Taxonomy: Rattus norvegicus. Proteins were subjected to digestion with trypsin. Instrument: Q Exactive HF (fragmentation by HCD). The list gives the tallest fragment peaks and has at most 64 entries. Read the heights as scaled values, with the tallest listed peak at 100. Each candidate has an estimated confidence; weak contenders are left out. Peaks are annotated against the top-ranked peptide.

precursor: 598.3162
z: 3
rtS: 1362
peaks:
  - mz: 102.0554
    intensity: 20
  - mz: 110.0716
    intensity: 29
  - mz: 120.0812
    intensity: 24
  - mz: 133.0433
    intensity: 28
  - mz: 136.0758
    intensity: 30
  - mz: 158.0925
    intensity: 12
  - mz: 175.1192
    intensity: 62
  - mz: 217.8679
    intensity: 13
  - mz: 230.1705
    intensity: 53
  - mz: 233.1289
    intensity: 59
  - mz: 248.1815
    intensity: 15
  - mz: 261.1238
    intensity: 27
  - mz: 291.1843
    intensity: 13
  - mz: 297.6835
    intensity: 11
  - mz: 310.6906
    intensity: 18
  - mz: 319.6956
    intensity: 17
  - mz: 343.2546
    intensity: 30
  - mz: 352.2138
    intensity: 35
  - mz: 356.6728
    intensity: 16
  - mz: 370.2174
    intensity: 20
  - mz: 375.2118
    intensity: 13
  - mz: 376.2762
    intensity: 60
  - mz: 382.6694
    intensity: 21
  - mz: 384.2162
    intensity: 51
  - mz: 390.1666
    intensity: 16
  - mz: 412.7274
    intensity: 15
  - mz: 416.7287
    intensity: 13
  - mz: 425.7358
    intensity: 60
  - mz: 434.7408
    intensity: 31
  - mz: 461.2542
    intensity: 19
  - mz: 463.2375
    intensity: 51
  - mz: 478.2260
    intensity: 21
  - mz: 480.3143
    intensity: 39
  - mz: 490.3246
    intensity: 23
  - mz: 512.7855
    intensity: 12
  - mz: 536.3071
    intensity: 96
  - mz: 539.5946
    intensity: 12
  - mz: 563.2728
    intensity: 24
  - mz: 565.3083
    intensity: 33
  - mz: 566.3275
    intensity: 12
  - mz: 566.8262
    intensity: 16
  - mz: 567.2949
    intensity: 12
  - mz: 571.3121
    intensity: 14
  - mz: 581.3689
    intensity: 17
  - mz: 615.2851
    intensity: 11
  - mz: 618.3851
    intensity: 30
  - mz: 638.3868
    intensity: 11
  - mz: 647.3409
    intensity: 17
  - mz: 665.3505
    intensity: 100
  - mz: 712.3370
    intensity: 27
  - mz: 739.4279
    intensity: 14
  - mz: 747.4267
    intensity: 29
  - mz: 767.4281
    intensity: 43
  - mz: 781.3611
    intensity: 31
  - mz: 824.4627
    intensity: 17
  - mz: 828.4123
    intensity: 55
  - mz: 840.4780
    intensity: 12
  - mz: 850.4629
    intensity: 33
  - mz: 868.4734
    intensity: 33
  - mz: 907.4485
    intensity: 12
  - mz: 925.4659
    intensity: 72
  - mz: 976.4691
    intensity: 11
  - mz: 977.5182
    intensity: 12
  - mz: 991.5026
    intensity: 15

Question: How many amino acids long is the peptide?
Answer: 11 amino acid residues.

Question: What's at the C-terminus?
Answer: Lysine [K].

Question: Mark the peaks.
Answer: y1 at 376.2762, y2 at 536.3071, y3 at 665.3505, y4 at 828.4123, y5 at 925.4659, y5^2 at 463.2375, b1 at 343.2546, b2 at 480.3143, b3^2 at 291.1843, b4 at 638.3868, b4^2 at 319.6956, b5 at 767.4281, b5^2 at 384.2162, b6 at 868.4734, b6^2 at 434.7408, y3-H2O at 647.3409, y5-H2O at 907.4485, b4-H2O^2 at 310.6906, b5-H2O^2 at 375.2118, b6-H2O at 850.4629, b6-H2O^2 at 425.7358, a5 at 739.4279, a6 at 840.4780, int(PY-CO) at 233.1289, int(PY) at 261.1238, int(PYE) at 390.1666, imm E at 102.0554, imm H at 110.0716, imm C(cam) at 133.0433, imm Y at 136.0758, cleaved tag at 230.1705

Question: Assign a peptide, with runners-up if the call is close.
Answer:
1. (tmt)-IHTGETPYEC(cam)K(tmt), very strong, 99%

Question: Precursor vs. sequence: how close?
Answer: That is an error of +2.0 ppm, since the calculated m/z is 598.3150.

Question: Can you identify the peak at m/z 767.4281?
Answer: For m/z 767.4281, the assignment is b5: the first 5 residues (IHTGE), charge 1+.